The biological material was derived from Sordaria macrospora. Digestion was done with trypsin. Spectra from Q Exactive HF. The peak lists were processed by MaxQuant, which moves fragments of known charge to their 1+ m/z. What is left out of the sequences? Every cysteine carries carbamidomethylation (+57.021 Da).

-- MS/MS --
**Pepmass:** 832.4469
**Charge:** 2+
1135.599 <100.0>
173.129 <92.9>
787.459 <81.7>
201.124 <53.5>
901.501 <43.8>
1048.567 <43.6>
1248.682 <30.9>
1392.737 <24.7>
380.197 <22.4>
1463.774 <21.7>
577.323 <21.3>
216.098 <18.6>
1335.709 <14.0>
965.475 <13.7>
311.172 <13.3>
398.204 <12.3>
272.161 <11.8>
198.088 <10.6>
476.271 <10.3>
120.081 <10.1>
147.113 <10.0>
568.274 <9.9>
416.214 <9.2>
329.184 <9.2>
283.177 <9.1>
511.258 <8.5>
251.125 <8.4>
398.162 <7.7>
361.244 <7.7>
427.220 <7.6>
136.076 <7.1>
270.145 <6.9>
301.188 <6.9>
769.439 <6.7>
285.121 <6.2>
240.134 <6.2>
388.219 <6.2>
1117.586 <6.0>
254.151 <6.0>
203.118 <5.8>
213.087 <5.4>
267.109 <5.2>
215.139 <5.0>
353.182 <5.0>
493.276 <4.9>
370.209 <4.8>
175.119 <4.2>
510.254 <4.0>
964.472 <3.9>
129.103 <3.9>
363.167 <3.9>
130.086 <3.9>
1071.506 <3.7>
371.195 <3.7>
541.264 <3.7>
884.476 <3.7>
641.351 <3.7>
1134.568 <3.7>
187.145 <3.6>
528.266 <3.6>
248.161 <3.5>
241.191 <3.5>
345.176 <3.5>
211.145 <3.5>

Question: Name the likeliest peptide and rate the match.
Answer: SIAGSLSFNPLTDTLK
P(correct): 99%

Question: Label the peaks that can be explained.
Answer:
ion	m/z
imm(F)	120.081
y1-H2O	129.103
y1-NH3	130.086
y1	147.113
a2	173.129
int. LT-CO	187.145
int. AGS-H2O	198.088
b2	201.124
int. PL	211.145
int. LT	215.139
int. AGS	216.098
b3-H2O	254.151
b3	272.161
a4	301.188
b4-H2O	311.172
b4	329.184
int. GSLS	345.176
y3	361.244
a5	388.219
b5-H2O	398.204
b5	416.214
int. PLTD	427.220
y4	476.271
int. PLTDT	528.266
y5	577.323
int. PLTDTL	641.351
y7-H2O	769.439
y7	787.459
y8-NH3	884.476
y8	901.501
y9	1048.567
y10-H2O	1117.586
y10	1135.599
y11	1248.682
y12	1335.709
y13	1392.737
y14	1463.774

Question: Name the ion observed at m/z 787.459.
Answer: The signal at m/z 787.459 corresponds to y7, namely the last 7 residues (PLTDTLK), charge 1+.